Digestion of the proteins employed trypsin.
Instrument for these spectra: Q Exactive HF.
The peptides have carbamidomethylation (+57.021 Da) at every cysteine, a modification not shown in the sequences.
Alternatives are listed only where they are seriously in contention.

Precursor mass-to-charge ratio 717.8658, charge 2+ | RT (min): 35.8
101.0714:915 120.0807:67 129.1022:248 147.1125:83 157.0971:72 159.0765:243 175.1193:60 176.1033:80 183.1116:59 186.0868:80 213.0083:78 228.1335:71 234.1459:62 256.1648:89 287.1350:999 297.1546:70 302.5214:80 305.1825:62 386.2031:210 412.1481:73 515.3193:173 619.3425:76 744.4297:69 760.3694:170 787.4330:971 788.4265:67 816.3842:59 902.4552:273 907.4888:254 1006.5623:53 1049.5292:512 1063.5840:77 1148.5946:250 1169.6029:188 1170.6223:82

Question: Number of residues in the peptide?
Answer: A total of 14 residues.

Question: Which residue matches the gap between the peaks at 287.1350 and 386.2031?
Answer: Subtraction gives 99.0681, which matches the residue mass of valine (V) (99.0684).

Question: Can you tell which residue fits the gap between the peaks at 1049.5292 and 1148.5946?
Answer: A gap of 99.0654 fits valine (V), residue mass 99.0684.

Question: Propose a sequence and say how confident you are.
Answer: TGQVFDPATGQVSK, very strong

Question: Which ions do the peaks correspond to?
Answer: 147.11 [y1+] | 234.15 [y2+] | 619.34 [y6+] | 787.43 [y8+] | 902.46 [y9+] | 1049.53 [y10+] | 1148.59 [y11+] | 159.08 [b2+] | 287.14 [b3+] | 386.20 [b4+] | 816.38 [b8+] | 129.10 [y1-H2O+] | 186.09 [internal-GQ] | 228.13 [internal-QV] | 101.07 [Q immonium] | 120.08 [F immonium]
Another precursor seems to contribute: QDGAGVYAGTPIGTK (2+), giving 305.18 [y3+] | 515.32 [y5+] | 744.43 [y8+] | 907.49 [y9+] | 1006.56 [y10+] | 1063.58 [y11+]